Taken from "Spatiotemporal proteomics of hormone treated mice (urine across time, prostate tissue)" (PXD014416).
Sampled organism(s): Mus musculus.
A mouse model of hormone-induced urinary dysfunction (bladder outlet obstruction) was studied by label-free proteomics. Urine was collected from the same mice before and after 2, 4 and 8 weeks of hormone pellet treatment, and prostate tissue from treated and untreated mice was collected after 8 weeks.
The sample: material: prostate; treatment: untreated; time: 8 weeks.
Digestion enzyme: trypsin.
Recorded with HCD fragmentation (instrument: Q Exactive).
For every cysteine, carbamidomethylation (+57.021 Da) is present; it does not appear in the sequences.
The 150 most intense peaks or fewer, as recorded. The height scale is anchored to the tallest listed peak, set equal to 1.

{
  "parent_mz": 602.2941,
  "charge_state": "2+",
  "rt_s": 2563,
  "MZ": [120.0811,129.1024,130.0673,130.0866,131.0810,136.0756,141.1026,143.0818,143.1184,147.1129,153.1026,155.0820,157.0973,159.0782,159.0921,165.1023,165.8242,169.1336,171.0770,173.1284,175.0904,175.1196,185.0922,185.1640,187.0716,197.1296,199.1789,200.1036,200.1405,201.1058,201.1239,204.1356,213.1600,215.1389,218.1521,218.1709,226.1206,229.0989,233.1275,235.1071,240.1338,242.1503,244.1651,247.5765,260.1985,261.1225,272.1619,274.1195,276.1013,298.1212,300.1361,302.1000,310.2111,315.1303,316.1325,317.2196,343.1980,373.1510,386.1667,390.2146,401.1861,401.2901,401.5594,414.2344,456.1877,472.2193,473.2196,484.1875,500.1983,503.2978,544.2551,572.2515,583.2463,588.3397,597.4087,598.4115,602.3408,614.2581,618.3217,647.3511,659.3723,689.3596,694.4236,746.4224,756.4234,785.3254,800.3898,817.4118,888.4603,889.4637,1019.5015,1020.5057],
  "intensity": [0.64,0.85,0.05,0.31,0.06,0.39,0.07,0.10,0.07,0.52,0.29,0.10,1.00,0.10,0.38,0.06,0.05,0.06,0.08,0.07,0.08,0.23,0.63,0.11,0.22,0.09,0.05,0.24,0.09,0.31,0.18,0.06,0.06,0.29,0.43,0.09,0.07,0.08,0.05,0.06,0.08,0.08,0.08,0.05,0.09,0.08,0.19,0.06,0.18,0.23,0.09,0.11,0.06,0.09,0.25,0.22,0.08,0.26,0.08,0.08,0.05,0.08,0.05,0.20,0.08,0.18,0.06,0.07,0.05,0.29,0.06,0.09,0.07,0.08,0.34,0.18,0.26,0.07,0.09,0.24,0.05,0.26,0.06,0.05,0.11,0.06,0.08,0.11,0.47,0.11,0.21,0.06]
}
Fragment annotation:
- 147.1129: y1 +K
- 218.1521: y2 +A
- 317.2196: y3 +V
- 503.2978: y4 +W
- 618.3217: y5 +D
- 689.3596: y6 +A
- 817.4118: y7 +Q
- 888.4603: y8 +A
- 1019.5015: y9 +M
- 185.0922: b2 +SP
- 316.1325: b3 +M
- 129.1024: y1-H2O
- 130.0866: y1-NH3
- 200.1405: y2-H2O
- 201.1239: y2-NH3
- 800.3898: y7-NH3
- 298.1212: b3-H2O
- 157.0973: a2
- 300.1361: internal PMA
- 315.1303: internal QAD
- 373.1510: internal ADW
- 386.1667: internal AQAD
- 472.2193: internal ADWV
- 614.2581: internal PMAQAD
- 159.0921: imm(W)
- 473.2196: internal ADWV isotope
- 889.4637: y8 isotope
- 1020.5057: y9 isotope
Call: SPMAQADWVAK
Confidence: 0.99
Alternative assignments: n/a
Formula: C53H82N14O16S
Calculated monoisotopic mass: 1202.5754 Da
Mass error: -1.4 ppm
Share of listed intensity explained: 49%
Bond coverage: 9 of 10
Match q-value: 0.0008
Protein match: Myosin-11 (Myh11, O08638)
Position in protein: 23-33
Stretches of unproven order: S1-P2